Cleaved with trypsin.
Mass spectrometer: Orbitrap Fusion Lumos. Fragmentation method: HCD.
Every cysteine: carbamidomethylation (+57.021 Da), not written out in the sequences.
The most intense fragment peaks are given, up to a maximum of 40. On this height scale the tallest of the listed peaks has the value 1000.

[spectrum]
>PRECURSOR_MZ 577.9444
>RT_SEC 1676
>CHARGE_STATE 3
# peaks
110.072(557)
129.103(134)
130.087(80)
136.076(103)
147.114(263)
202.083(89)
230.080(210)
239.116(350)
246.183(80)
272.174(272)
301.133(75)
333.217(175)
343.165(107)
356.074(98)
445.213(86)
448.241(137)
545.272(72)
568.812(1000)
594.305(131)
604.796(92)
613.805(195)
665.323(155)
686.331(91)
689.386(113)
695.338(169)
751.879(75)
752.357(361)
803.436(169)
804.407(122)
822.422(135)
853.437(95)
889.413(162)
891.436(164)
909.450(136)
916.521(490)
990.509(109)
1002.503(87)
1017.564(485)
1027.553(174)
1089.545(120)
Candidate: NDLYHSLHSSSSTQR
Assignment confidence: 0.99
PTMs: none | Formula: C71H110N24O27 | Theoretical neutral mass: 1730.7972 Da | Intensity explained: 35% | Backbone bonds with an ion: 8 of 14 | Measured neutral mass: 1730.811 Da | Stretches of unproven order: N1-D2, S10-R15
Ion assignments: immonium H (110.072), y(7) (752.357), b(2) (230.080), y(11) 2+ (613.805), y(12) 2+ (695.338), y(8) (889.413), y(6) (665.323), y(10) (1089.545), b(3) (343.165), immonium Y (136.076), y(11)-H2O 2+ (604.796), y(12)-H2O 2+ (686.331), a(2) (202.083), y(9) (1002.503), y(8) 2+ (445.213), y(13) 2+ (751.879), y(10) 2+ (545.272)
Probably mixed in: HTLNQIDSVK, 2+, precursor 577.82. Ions: y(1) (147.114), b(2) (239.116), y(2) (246.183), y(3) (333.217), b(5) (594.305), y(6) (689.386), y(7) (803.436), b(7) (822.422), b(8) (909.450), y(8) (916.521), y(9) (1017.564)